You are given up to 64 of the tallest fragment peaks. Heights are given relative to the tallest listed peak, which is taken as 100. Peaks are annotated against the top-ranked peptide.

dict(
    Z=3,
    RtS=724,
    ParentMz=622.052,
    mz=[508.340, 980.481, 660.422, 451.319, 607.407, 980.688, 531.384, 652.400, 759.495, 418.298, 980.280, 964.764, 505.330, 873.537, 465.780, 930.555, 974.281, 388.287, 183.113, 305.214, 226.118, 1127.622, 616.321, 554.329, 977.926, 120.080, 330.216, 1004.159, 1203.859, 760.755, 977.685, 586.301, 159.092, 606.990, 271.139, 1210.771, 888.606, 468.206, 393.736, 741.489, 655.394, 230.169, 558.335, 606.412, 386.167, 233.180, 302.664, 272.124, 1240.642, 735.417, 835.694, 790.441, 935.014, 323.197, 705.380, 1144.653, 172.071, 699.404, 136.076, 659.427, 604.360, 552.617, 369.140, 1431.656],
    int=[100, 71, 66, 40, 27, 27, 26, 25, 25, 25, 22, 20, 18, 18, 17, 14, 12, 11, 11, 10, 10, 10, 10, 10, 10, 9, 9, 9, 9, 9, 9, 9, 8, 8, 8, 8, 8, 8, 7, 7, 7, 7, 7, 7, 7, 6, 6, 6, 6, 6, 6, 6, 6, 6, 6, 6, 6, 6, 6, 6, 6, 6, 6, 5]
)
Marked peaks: 451.32: y1, 508.34: y2, 607.41: y3, 418.30: b1, 531.38: b2, 660.42: b3, 759.50: b4, 873.54: b5, 930.56: b6, 1144.65: b8, 741.49: b4-H2O, 1127.62: b8-NH3, 172.07: internal NG, 271.14: internal VNG, 272.12: internal GVD, 386.17: internal NGVD, 305.21: cleaved tag
Candidates:
1) [TMTpro]-LIEVNGVDLVGK[TMTpro] (prob. 99%)
PTMs: a TMTpro tag on the N-terminus and a TMTpro tag on K12 | Chemical formula: C72[13C]14H148N16[15N]4O24 | Share of listed intensity explained: 44% | Bonds covered: 10 of 11 | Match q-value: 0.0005 | Protein: Partitioning defective 3 homolog (PARD3, Q8TEW0) | Protein's organism: Homo sapiens | Precursor neutral mass: 1863.134 Da | Order not shown by the fragments: V7-D8

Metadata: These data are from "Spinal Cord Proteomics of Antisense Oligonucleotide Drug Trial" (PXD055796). The analysed material came from Homo sapiens. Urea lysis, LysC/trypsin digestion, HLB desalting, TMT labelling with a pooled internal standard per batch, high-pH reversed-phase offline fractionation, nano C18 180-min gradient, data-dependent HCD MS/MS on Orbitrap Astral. Conditions of this sample: run type: fraction series; material: spinal cord tissue; extract: high-pH reversed-phase peptide fraction; fraction: 06. The peptides come from proteins digested with trypsin. The spectra come from Orbitrap Astral, and fragmentation was by HCD.